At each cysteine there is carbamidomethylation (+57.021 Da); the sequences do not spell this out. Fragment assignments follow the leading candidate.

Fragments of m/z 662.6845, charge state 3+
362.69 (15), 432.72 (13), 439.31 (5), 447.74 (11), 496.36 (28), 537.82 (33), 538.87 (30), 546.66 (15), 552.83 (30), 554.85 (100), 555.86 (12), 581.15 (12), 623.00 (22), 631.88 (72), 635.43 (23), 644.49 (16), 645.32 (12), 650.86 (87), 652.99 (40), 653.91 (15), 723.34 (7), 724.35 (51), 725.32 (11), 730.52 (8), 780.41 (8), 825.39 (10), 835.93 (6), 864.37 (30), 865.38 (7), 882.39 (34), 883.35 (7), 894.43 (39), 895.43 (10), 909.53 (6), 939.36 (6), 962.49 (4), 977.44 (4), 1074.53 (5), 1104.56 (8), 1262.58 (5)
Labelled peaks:
* 724.35 = y6
* 362.69 = y6^2
* 825.39 = y7
* 882.39 = y8
* 546.66 = y10^2
* 780.41 = b6
* 894.43 = b7
* 447.74 = b7^2
* 496.36 = b8^2
* 1104.56 = b9
* 552.83 = b9^2
* 581.15 = b10^2
* 1262.58 = b11
* 631.88 = b11^2
* 432.72 = y8-H2O^2
* 977.44 = y9-H2O
* 1074.53 = y10-H2O
* 537.82 = y10-H2O^2
* 623.00 = b11-H2O^2
* 835.93 = b15-H2O^2
* 909.53 = b16-H2O^2
* 725.32 = y6 13C
* 883.35 = y8 13C
* 895.43 = b7 13C
Best candidate: VR[Label:13C(6)]EEIFNPLGTPSQNM[Oxidation]K[Label:2H(4)] (confidence 90%)
Modified residues: a heavy SILAC label on R2, oxidation on M16 and a SILAC label on K17
Molecular formula: C79[13C]6H134[2H]4N24O28S
Monoisotopic mass: 1985.0285 Da
Precursor error: +1.6 ppm
Intensity explained: 53%
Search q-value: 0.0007
From protein: Interferon-induced GTP-binding protein Mx2 (MX2, P20592)
Protein positions: 592-608
Order not fixed by the main ion series: V1-F6, P12-K17

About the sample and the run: Derived from Homo sapiens. Digest: trypsin. Acquired on LTQ Orbitrap Velos. Fragments were measured at unit resolution, so match them within 0.5 m/z.